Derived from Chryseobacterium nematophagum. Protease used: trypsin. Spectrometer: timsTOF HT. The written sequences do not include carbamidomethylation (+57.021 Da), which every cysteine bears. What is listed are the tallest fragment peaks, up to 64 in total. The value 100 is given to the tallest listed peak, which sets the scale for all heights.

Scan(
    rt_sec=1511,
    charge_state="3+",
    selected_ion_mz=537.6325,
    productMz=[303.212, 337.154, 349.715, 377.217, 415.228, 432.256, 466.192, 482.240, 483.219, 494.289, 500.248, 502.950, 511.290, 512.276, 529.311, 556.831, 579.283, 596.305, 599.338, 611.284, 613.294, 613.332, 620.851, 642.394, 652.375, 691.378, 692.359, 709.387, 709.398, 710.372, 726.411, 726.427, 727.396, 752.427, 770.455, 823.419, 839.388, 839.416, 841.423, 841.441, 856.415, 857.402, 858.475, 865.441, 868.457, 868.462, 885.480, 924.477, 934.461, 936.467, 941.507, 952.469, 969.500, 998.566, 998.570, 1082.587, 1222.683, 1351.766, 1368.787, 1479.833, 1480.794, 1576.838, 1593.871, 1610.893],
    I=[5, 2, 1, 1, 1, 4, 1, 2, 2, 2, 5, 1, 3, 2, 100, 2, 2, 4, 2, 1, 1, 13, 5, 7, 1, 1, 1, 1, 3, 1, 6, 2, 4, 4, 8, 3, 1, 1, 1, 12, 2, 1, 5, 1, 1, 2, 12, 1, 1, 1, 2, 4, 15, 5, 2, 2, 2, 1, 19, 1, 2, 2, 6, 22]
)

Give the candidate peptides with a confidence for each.
NQKEIIDQIPEKR
Estimated confidence: high

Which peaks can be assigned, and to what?
303.212 -> y2, 377.217 -> y6-NH3^2+, 415.228 -> y3-NH3, 432.256 -> y3, 482.240 -> b4-H2O, 483.219 -> b4-NH3, 500.248 -> b4, 529.311 -> y4, 596.305 -> b5-NH3, 613.332 -> b5, 620.851 -> y10^2+, 642.394 -> y5, 709.387 -> b6-NH3, 710.372 -> b12-NH3^2+, 726.411 -> b6, 770.455 -> y6, 841.441 -> b7, 868.457 -> y7-NH3, 885.480 -> y7, 941.507 -> a8, 952.469 -> b8-NH3, 969.500 -> b8, 998.566 -> y8, 1082.587 -> b9, 1222.683 -> y10-H2O, 1351.766 -> y11-NH3, 1368.787 -> y11, 1479.833 -> y12-NH3, 1610.893 -> parent

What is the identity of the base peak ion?
Ion: y4. m/z: 529.311. Corresponds to the last 4 residues (PEKR), charge 1+.

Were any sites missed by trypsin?
missed=2; after K3 and K12.

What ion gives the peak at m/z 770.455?
You are looking at y6 at m/z 770.455, which corresponds to the last 6 residues (QIPEKR), charge 1+.